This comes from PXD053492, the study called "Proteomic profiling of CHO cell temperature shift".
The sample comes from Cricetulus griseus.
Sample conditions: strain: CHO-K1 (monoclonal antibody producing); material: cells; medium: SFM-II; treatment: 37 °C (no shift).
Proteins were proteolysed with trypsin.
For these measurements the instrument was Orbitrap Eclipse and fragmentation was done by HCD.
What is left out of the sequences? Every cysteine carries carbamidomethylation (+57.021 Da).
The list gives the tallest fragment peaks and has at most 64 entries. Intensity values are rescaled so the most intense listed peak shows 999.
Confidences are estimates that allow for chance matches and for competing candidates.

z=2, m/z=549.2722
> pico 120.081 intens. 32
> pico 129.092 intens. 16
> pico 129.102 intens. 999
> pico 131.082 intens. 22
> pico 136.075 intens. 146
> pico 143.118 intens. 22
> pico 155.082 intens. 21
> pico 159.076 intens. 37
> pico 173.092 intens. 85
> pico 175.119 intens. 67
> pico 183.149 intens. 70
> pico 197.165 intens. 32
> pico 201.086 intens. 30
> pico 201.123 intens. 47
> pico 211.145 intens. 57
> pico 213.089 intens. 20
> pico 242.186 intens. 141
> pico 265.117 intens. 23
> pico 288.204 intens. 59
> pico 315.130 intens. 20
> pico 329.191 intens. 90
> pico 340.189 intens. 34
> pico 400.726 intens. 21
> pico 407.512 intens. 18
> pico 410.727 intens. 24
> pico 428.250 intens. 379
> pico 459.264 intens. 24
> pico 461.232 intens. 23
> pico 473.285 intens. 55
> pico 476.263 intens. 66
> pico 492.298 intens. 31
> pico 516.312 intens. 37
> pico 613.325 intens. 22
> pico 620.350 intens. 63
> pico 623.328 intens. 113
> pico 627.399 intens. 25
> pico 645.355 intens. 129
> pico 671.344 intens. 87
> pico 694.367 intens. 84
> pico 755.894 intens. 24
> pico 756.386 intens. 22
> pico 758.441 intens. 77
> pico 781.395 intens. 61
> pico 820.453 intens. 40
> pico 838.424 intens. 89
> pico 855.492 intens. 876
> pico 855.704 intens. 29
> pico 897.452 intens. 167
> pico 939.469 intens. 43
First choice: ASTGSAFFPGR
How sure: confident
PTMs: none | Chemical formula: C49H72N14O15 | Intensity explained: 15% | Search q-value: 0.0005 | Protein: Phenylalanine--tRNA ligase beta subunit (Farsb, G3IBQ9) | Residues: 537-547 | Species: Cricetulus griseus | Measured neutral mass: 1096.530 Da
Peak assignments: 120.081 immonium F; 131.082 a2; 159.076 b2; 175.119 y1; 329.191 y3; 461.232 y9-18^2; 476.263 y4; 623.328 y5; 694.367 y6; 781.395 y7; 838.424 y8; 939.469 y9